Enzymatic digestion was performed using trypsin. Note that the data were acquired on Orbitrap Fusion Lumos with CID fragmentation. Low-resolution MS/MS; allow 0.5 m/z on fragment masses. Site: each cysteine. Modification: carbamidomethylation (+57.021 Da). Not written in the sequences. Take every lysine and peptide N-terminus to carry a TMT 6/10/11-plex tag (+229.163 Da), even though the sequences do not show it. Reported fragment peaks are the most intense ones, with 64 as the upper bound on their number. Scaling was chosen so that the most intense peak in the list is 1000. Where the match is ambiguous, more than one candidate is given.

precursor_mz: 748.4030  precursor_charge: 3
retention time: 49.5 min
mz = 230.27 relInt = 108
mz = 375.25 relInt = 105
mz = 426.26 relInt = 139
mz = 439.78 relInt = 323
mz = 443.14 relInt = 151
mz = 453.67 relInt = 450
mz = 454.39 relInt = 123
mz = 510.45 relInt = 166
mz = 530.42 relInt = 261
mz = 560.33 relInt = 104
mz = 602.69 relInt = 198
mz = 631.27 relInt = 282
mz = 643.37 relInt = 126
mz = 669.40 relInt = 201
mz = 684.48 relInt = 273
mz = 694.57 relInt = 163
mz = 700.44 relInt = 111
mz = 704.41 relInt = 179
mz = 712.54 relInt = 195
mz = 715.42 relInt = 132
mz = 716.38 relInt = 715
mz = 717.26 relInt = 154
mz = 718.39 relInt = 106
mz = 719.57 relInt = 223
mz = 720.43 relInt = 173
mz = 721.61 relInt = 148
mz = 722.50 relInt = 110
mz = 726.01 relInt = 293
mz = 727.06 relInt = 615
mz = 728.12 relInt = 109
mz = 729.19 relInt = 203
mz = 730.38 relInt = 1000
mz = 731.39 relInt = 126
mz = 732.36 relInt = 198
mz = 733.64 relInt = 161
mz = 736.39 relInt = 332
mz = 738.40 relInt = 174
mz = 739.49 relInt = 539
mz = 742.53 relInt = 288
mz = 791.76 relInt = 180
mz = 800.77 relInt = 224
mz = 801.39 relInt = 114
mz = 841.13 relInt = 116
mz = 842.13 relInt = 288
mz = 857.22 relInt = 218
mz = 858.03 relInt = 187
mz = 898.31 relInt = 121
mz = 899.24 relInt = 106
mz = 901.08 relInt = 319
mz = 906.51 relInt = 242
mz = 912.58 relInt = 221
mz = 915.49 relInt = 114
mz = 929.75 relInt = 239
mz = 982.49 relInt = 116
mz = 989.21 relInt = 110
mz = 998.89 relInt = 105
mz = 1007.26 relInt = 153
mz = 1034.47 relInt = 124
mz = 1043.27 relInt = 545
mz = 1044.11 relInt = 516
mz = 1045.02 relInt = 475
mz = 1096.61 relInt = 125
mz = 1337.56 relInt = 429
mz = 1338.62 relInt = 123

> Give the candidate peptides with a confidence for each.
W(kyn)KEPGSGGPQNLSGPGGR
ID confidence: very likely, 90%

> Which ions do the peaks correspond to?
[(426.26, "y5-NH3"), (443.14, "y5"), (453.67, "b3^2"), (530.42, "y6"), (631.27, "b8^2"), (643.37, "y7"), (669.40, "y15^2"), (742.53, "prec-H2O^3"), (800.77, "b11^2"), (901.08, "b13^2"), (906.51, "b3"), (912.58, "y17^2"), (929.75, "b14^2"), (982.49, "y10"), (1096.61, "y12"), (1337.56, "y15"), (1338.62, "y15 13C")]